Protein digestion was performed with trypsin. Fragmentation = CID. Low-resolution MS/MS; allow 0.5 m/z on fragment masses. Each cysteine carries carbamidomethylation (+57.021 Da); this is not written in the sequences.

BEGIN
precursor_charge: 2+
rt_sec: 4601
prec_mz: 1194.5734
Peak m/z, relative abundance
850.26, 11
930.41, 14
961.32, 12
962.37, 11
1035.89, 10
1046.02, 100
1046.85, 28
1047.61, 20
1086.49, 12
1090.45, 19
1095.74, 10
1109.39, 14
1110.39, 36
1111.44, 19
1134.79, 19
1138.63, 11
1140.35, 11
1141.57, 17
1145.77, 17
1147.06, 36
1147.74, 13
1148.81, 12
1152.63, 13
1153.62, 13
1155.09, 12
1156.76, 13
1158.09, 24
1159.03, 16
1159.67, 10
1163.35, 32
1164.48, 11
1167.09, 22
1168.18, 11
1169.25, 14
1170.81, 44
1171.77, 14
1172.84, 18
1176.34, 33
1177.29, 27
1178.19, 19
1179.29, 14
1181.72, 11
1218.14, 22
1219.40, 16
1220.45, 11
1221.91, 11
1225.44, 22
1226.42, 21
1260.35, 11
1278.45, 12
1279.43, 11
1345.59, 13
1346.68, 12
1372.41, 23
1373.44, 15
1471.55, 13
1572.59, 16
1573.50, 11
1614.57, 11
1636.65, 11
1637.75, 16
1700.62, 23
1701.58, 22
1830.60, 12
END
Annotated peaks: y7 = 850.26 | y9 +PY = 1110.39 | y10 +D = 1225.44 | y11 +M[Oxidation] = 1372.41 | y12 +V = 1471.55 | y13 +T = 1572.59 | y14 +E = 1701.58 | y19++ = 1109.39 | b11 = 1163.35 | b12 +D = 1278.45 | b12-H2O = 1260.35 | y9 M+1 = 1111.44 | b11 M+1 = 1164.48 | y10 M+1 = 1226.42 | b12 M+1 = 1279.43 | y11 M+1 = 1373.44 | y13 M+1 = 1573.50
Rank 1: GLLQFAGETVM[Oxidation]DPYAQFEVEK
Confidence in the match: 90%
Modified residues: oxidation on M11 | Formula: C108H162N24O35S | Calculated monoisotopic mass: 2387.1355 Da | Error: -1.4 ppm | Order taken from the database: G1-L2, L3-G7, P13-Y14, A15-K21